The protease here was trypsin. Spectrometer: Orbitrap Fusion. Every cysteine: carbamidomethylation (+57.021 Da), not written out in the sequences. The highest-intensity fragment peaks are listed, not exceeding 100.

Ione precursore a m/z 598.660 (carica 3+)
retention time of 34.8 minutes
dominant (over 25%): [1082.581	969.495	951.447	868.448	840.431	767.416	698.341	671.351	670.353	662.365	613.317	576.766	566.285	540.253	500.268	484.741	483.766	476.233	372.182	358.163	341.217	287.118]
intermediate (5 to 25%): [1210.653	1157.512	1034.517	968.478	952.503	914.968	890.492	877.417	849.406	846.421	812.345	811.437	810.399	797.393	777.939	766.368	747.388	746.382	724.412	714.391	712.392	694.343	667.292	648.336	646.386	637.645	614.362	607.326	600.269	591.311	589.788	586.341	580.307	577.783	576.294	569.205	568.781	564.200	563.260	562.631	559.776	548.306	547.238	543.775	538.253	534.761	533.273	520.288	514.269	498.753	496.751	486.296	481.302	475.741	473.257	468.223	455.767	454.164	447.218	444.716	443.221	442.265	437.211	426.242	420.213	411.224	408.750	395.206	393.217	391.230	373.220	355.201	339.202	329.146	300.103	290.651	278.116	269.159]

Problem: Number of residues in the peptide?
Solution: 16 residues in total.

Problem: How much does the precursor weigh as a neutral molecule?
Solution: 1792.958 Da, calculated as (m/z − 1.00728) × 3.

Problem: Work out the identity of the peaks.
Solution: 868.448 (y8) | 698.341 (y6) | 969.495 (y9) | 662.365 (y12++) | 767.416 (y14-H2O++) | 372.182 (b3) | 1082.581 (y10) | 712.392 (b6) | 811.437 (y7) | 1210.653 (y11) | 533.273 (y10-NH3++)

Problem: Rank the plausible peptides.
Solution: IEEVIQLTGLTPESHK
Confidence: 99%

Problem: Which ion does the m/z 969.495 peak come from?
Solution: m/z 969.495 is y9: the last 9 residues (TGLTPESHK), charge 1+.

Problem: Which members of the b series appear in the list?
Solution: b3 and b6.